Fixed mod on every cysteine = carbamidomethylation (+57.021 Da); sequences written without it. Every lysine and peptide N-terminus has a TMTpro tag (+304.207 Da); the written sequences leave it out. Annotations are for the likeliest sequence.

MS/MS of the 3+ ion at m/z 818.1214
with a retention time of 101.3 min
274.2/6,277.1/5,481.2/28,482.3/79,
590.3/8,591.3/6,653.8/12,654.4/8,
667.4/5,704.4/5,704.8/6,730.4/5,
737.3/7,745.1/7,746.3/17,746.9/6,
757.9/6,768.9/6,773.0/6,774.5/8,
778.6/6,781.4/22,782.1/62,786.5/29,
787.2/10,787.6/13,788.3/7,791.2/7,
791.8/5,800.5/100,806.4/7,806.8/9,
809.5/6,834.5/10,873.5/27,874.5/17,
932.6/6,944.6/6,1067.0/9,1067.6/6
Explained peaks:
y4: 590.3
b10²⁺: 653.8
y14-H2O²⁺ or b13-H2O²⁺: 781.4
y6: 786.5
y7: 873.5
y7 M+1: 874.5
Candidates, best first:
- IALASLATNFTTASPVTWQR, high
Mods: only the fixed ones
Chemical formula: C105[13C]7H179N27[15N]2O32
Calculated monoisotopic mass: 2451.3446 Da
Matched intensity: 19%
Cleavages seen: 4 of 19
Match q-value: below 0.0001
Protein: Uncharacterized protein (KY5_7900c, A0A291QMY5)
Location: 77-96
Organism: Streptomyces formicae
Stretches of unproven order: I1-F10, T11-A13, P15-V16, T17-R20

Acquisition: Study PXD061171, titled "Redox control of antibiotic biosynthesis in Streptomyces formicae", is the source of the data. The sample was taken from Streptomyces formicae. The sample: material: whole-cell biomass; medium: SFM agar; time: 5 days growth. Proteins were cut into peptides with trypsin. Mass spectrometer Orbitrap Eclipse, fragmentation CID. Fragments were measured at unit resolution, so match them within 0.5 m/z.